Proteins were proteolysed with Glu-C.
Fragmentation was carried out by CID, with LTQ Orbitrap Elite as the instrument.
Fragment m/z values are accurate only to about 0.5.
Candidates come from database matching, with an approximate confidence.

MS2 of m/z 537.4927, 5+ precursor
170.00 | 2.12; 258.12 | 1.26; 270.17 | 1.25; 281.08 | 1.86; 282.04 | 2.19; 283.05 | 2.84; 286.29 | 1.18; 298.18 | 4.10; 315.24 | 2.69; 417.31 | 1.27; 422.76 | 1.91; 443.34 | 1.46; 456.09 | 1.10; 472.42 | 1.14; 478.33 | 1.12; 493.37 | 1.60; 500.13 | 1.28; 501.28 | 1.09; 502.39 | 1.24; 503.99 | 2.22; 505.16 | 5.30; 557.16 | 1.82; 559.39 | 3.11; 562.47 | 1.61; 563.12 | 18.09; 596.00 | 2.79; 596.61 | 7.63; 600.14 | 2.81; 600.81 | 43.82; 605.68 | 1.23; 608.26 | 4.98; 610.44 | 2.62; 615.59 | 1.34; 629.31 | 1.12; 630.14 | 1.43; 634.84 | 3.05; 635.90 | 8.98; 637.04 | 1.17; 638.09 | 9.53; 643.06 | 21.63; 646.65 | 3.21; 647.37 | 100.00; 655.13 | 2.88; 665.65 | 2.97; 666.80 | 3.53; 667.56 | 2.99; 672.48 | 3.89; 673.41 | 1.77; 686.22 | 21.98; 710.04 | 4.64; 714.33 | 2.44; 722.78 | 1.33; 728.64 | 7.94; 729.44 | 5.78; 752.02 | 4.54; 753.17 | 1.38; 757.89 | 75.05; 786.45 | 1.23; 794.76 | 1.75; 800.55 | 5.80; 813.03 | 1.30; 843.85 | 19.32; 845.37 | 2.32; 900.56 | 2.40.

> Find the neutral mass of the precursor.
2682.427 Da, from (m/z − 1.00728) × 5.

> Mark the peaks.
315.24 b6^2+ | 559.39 y5 | 563.12 y15^3+ | 600.81 y16^3+ | 643.06 y17^3+ | 672.48 y6 | 673.41 y6 isotope | 757.89 y22^3+ | 800.55 y7 | 843.85 y15^2+

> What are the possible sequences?
VWKSGAGAQLPMKDTQGQKIVRVGE
Reliability: 99%

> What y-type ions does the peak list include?
y5, y6, y7, y15, y16, y17 and y22.

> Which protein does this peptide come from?
Probable acyl-CoA desaturase (SPCC1281.06c, O94523), residues 440 to 464.

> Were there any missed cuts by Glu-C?
None were missed.

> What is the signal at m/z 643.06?
The m/z 643.06 peak is y17^3+, meaning the last 17 residues (QLPMKDTQGQKIVRVGE), charge 3+.